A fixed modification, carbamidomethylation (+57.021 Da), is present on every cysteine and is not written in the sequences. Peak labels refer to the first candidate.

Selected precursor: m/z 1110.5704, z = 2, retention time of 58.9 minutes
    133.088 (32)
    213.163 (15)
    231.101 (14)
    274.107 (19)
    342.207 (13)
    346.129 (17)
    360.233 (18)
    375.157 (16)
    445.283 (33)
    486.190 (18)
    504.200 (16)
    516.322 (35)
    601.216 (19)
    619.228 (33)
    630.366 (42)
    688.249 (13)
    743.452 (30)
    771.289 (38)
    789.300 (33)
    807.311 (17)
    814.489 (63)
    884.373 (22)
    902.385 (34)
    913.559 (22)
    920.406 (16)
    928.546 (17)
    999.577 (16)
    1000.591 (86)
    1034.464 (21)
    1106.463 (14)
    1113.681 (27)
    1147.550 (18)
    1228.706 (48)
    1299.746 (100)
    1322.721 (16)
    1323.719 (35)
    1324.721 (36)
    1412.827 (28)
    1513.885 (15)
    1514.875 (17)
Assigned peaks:
- internal-ET, 231.101
- b3, 274.107
- internal-TED, 346.129
- b4, 375.157
- y4, 445.283
- b5-H2O, 486.190
- b5, 504.200
- y5, 516.322
- b6-H2O, 601.216
- b6, 619.228
- y6, 630.366
- b7-H2O, 688.249
- y7, 743.452
- b8-H2O, 789.300
- b8, 807.311
- y8, 814.489
- b9-H2O, 902.385
- y9, 913.559
- b9, 920.406
- y10, 1000.591
- b11, 1106.463
- y11, 1113.681
- y12, 1228.706
- y13, 1299.746
- y14, 1412.827
- y15, 1513.885
Likeliest peptide: SGETEDSTIADISVALNAGQIK isolated at M+1 0.90
Modified residues: none | Monoisotopic mass: 2218.0965 Da | Cleavages seen: 16 of 21 | Neutral mass: 2219.126 Da (M+1 peak) | Order not fixed by the main ion series: S1-E3, G19-K22

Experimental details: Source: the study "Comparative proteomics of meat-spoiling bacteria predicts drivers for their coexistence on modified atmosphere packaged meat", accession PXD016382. Enzyme: trypsin. Instrument: Q Exactive HF-X; fragmentation: HCD.